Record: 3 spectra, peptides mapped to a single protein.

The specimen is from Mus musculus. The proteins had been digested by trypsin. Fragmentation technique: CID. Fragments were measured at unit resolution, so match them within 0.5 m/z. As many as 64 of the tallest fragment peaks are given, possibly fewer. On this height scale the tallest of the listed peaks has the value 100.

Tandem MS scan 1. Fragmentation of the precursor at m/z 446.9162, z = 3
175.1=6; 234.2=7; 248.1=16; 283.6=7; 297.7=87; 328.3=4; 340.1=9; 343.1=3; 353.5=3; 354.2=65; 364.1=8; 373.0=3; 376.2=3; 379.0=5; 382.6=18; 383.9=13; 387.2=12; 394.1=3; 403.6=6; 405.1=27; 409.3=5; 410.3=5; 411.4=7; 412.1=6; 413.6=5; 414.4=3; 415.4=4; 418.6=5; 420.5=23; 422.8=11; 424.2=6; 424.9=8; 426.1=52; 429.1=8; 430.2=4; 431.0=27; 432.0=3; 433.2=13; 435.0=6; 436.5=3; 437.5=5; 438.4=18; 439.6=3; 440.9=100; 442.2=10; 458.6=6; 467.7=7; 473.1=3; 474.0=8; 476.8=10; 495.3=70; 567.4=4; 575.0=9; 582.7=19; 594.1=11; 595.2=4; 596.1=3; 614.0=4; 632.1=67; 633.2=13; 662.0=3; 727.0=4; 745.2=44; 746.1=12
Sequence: (+229.16)-QHVLGTSPDR, probability 0.99
Fragment annotation: b2++ (248.1) | b3++ (297.7) | b4++ (354.2) | y7-H2O++ (364.1) | y7++ (373.0) | b5++ (382.6) | y3+ (387.2) | y8++ (422.8) | b6++ (433.2) | precursor-H2O+++ (440.9) | y4+ (474.0) | b7++ (476.8) | b2+ (495.3) | y5+ (575.0) | b9++ (582.7) | b3+ (594.1) | b3+ iso1 (595.2) | y6+ (632.1) | y6+ iso1 (633.2) | y7+ (745.2) | y7+ iso1 (746.1)

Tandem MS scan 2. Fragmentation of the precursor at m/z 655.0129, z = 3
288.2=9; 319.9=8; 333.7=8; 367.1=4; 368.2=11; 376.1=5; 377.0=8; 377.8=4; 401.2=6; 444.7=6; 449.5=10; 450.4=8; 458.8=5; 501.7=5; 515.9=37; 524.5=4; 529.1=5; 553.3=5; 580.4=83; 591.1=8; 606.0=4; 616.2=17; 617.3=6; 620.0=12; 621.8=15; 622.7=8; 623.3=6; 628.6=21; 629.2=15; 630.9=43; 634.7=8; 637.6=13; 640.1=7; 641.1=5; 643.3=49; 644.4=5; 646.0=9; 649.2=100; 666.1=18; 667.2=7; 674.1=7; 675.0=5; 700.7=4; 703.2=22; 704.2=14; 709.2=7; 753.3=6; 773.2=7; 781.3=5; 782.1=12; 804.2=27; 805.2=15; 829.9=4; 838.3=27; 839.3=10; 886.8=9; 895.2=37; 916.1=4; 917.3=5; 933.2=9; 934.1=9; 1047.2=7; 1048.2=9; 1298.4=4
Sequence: (+229.16)-HWISYNETSSQLLR, probability 0.99
Fragment annotation: b3++ (333.7) | b1+ (367.1) | b4++ (377.0) | y3+ (401.2) | b6++ (515.9) | y9++ (524.5) | y4+ (529.1) | b7++ (580.4) | y10++ (606.0) | y5+ (616.2) | y5+ iso1 (617.3) | b8-H2O++ (621.8) | b8++ (630.9) | y11-H2O++ (640.1) | b3+ (666.1) | b3+ iso1 (667.2) | b9++ (674.1) | y6+ (703.2) | b4+ (753.3) | b11++ (782.1) | y7+ (804.2) | y7+ iso1 (805.2) | b12++ (838.3) | b13++ (895.2) | y8+ (933.2) | y9+ (1047.2)

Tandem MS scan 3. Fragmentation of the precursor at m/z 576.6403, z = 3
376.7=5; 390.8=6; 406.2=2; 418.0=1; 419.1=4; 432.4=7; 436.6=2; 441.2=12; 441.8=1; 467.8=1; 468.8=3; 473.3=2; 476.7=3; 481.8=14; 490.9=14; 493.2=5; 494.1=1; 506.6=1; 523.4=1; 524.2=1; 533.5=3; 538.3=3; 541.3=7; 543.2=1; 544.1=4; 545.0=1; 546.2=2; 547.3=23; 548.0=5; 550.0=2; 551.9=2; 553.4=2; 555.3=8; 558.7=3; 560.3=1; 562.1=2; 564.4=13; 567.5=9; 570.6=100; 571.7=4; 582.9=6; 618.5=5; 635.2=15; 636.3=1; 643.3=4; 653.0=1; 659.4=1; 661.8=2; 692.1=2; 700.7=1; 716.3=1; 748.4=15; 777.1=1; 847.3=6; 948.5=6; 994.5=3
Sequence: (+229.16)-DLNAHTVLAASC(+57.02)AR, probability 0.99
Fragment annotation: b5++ (390.8) | y3+ (406.2) | b6++ or b2-NH3+ (441.2) | b7-H2O++ (481.8) | b7++ (490.9) | y4+ (493.2) | y4+ iso1 (494.1) | b8++ (547.3) | b3-NH3+ (555.3) | y5+ (564.4) | precursor-H2O+++ (570.6) | b9++ (582.9) | b10++ (618.5) | y6+ (635.2) | y6+ iso1 (636.3) | b4+ (643.3) | b11++ (661.8) | y7+ (748.4) | y8+ (847.3) | y9+ (948.5)

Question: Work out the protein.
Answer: Protein THEM6 (Them6, Q80ZW2).

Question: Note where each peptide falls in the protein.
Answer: DLNAHTVLAASCAR (93-106), QHVLGTSPDR (153-162), HWISYNETSSQLLR (183-196).

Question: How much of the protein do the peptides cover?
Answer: That is 38 of 207 residues, so 18%.